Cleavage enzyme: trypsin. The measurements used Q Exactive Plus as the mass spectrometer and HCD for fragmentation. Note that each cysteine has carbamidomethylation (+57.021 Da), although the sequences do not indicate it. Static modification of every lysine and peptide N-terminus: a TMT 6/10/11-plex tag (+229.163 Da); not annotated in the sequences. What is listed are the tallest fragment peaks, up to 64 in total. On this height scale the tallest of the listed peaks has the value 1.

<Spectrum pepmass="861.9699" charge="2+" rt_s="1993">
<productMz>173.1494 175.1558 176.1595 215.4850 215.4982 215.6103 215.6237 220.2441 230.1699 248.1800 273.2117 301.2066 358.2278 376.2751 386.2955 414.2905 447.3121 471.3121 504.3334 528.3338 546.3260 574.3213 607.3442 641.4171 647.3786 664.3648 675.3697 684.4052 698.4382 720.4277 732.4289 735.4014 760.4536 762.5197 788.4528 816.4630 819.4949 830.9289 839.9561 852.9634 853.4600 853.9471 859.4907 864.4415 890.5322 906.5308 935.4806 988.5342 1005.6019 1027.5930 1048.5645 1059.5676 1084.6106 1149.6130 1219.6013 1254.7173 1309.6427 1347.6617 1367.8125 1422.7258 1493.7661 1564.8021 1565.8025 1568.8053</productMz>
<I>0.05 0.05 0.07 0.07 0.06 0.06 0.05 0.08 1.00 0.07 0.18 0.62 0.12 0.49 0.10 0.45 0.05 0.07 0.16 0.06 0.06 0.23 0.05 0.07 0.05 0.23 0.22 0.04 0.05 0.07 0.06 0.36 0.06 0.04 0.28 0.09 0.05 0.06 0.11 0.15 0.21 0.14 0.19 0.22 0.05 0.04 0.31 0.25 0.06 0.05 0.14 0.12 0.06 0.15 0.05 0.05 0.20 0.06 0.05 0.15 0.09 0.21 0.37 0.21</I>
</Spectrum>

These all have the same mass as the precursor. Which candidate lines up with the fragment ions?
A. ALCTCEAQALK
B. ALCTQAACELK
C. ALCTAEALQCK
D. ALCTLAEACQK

D
How many b and y ions does each candidate match? 10 for A, 10 for B, 12 for C and 20 for D.

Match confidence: 0.99
Peaks accounted for:
230.1699 intact tag
301.2066 b1
376.2751 y1
414.2905 b2
735.4014 y4
935.4806 y6
788.4528 b5
988.5342 b7
574.3213 b3
664.3648 y3
864.4415 y5
675.3697 b4
853.4600 precursor-17^2
1309.6427 y9
859.4907 b6
273.2117 a1
504.3334 y2
1149.6130 y8
852.9634 precursor-18^2
1422.7258 y10
1048.5645 y7
1059.5676 b8
386.2955 a2
546.3260 a3
1347.6617 b10
760.4536 a5
1219.6013 b9
647.3786 a4